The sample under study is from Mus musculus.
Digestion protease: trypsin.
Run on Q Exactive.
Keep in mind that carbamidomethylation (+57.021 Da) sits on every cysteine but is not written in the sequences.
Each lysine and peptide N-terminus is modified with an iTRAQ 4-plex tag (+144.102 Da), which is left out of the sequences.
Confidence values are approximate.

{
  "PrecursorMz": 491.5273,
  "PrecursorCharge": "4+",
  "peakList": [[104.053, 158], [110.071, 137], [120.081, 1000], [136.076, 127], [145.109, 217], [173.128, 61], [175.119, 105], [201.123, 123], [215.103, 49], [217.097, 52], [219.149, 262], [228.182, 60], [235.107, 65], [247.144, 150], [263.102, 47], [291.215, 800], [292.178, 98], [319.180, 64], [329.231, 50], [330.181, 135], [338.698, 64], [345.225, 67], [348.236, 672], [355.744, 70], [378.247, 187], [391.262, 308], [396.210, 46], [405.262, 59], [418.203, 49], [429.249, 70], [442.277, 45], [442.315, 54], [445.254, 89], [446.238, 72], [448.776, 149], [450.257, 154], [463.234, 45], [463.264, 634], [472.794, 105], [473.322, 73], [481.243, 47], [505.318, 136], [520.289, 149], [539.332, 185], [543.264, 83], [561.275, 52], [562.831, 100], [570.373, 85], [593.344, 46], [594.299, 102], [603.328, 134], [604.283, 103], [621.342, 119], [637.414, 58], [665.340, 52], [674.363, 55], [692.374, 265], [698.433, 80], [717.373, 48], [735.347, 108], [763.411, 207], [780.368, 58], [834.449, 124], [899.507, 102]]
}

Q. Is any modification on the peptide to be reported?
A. No, nothing to report.

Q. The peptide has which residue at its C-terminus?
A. Lysine, i.e. K.

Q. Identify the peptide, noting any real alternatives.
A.
#1 FLDTAFDLDAFKK [almost certain, 99%]

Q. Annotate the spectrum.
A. [(120.081, "Imm-F"), (145.109, "cleaved tag"), (291.215, "y1+"), (292.178, "b1+"), (355.744, "y3++"), (391.262, "y4++"), (405.262, "b2+"), (448.776, "y5++"), (505.318, "y6++"), (520.289, "b3+"), (562.831, "y7++"), (593.344, "a4+"), (603.328, "b4-H2O+"), (621.342, "b4+"), (674.363, "b5-H2O+"), (692.374, "b5+")]